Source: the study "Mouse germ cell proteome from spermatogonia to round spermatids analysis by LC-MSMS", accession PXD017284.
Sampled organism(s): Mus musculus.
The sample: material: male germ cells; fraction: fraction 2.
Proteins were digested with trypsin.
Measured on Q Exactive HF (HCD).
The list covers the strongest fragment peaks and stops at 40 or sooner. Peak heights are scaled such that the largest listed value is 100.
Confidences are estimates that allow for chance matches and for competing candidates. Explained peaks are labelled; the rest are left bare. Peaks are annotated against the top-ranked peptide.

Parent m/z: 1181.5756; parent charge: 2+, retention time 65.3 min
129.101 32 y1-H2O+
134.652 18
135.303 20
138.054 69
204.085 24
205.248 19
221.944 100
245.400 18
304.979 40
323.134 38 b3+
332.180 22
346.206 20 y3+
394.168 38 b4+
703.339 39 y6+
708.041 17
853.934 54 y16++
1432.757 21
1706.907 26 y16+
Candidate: (pyro)-QNPAFDPAEARPTPALPMEAQK
Posterior probability: 0.60